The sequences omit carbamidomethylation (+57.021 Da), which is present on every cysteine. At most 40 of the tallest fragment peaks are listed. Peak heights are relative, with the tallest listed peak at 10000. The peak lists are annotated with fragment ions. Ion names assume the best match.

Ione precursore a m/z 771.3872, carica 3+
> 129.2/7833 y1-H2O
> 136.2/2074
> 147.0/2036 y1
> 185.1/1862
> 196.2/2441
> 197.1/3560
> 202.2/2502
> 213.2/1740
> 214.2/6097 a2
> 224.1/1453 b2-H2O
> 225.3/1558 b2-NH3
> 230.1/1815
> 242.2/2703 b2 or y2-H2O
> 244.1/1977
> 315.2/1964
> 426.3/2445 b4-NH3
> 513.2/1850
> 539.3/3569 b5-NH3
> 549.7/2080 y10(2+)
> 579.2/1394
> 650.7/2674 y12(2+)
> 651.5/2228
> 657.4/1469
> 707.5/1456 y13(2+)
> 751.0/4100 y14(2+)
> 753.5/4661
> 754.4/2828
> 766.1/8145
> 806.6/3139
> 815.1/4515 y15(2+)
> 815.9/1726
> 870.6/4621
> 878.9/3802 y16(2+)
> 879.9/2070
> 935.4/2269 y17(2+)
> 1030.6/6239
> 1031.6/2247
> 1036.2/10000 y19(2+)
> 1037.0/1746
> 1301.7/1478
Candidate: QISNLQQSISDAEQ(-nh3)RGENALK
Estimated confidence: tentative, 45%
Other candidates: QISNLQQSISDAEQRGEN(-nh3)ALK (doubtful, 15%)
The peaks do not settle the modification site.
Neutral mass: 2311.140 Da

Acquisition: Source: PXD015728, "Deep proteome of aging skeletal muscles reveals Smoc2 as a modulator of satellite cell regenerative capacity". Taxonomy: Homo sapiens. Enzyme used for proteolysis: trypsin. Instrument: Orbitrap Fusion Lumos. Fragment m/z values are accurate only to about 0.5.